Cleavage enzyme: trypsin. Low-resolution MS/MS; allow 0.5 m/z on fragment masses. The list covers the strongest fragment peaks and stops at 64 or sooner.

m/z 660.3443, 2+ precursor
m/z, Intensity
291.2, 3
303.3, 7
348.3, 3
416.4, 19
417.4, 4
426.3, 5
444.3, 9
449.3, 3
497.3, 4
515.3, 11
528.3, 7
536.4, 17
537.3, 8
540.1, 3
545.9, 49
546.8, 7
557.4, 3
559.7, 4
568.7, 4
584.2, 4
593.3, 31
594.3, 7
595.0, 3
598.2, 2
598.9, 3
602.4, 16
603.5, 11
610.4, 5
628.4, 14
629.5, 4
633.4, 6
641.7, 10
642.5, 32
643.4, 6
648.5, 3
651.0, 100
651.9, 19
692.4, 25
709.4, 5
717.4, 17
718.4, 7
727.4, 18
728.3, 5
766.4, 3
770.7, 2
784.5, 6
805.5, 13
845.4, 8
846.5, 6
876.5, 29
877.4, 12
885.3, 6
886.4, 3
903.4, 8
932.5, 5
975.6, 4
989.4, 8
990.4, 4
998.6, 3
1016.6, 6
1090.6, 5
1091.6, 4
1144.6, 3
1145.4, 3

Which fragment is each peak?
291.2 -> y3, 348.3 -> y4, 449.3 -> y5, 536.4 -> y6, 593.3 -> y7, 692.4 -> y8, 805.5 -> y9, 876.5 -> y10, 975.6 -> y11, 444.3 -> b5, 515.3 -> b6, 628.4 -> b7, 727.4 -> b8, 784.5 -> b9, 426.3 -> b5-18, 497.3 -> b6-18, 610.4 -> b7-18, 709.4 -> b8-18, 766.4 -> b9-18, 651.0 -> p-18^2+, 594.3 -> y7 isotope, 629.5 -> b7 isotope, 728.3 -> b8 isotope, 877.4 -> y10 isotope

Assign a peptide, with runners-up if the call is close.
1. AGDTVAIVGSTGSGK, probability 0.99

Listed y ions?
y3, y4, y5, y6, y7, y8, y9, y10 and y11.

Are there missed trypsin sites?
None were missed.

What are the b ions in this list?
b5, b6, b7, b8 and b9.

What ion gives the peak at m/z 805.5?
m/z 805.5: y9, the last 9 residues (IVGSTGSGK), charge 1+.